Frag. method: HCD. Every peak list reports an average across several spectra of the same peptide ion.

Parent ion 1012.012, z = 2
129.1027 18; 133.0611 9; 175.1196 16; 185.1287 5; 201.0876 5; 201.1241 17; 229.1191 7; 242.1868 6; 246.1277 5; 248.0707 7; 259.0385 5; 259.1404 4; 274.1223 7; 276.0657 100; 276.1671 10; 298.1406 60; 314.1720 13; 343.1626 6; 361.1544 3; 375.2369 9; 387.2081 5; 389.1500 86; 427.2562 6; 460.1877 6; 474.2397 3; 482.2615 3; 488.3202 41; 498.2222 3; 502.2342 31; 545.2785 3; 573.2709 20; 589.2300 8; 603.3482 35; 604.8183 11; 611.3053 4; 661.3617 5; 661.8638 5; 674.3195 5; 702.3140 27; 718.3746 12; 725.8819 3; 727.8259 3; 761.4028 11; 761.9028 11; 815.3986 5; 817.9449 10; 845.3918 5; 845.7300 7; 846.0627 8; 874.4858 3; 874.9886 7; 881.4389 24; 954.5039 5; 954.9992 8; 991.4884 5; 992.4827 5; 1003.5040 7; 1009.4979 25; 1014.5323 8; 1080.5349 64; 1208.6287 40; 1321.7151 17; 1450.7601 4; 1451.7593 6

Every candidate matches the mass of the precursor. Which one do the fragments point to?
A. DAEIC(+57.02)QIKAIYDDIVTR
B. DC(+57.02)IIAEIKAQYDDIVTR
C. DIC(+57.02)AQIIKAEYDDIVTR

B fits best. How many b and y ions does each candidate match? 9 for A, 26 for B and 13 for C.

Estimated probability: 99%
Peak annotations: 276.0657 is b2, 389.1500 is b3, 1080.5349 is y9, 488.3202 is y4, 1208.6287 is y10, 603.3482 is y5, 502.2342 is b4, 702.3140 is b6, 1009.4979 is y8, 881.4389 is y7, 573.2709 is b5, 1321.7151 is y11, 201.1241 is VT internal, 175.1196 is y1, 314.1720 is IAE internal, 718.3746 is y6, 604.8183 is y10^2, 761.9028 is y13^2 13C, 761.4028 is y13^2, 817.9449 is y14^2, 276.1671 is y2, 375.2369 is y3, 1014.5323 is b9, 954.9992 is y16^2 13C, 248.0707 is a2, 1003.5040 is parent-17^2, 274.1223 is C(+57.02)I internal, 229.1191 is DI internal, 427.2562 is IIAE internal, 242.1868 is IK internal, 1451.7593 is y12 13C, 661.8638 is y11^2 13C, 992.4827 is y8-18 13C, 661.3617 is y11^2, 246.1277 is C(+57.02)I-28 internal, 674.3195 is a6, 387.2081 is C(+57.02)II internal, 201.0876 is AE internal, 815.3986 is b7, 185.1287 is IA internal, 991.4884 is y8-18, 954.5039 is y16^2, 1450.7601 is y12, 259.1404 is y2-17, 725.8819 is y12^2, 545.2785 is a5, 874.4858 is y15^2, 474.2397 is a4, 361.1544 is a3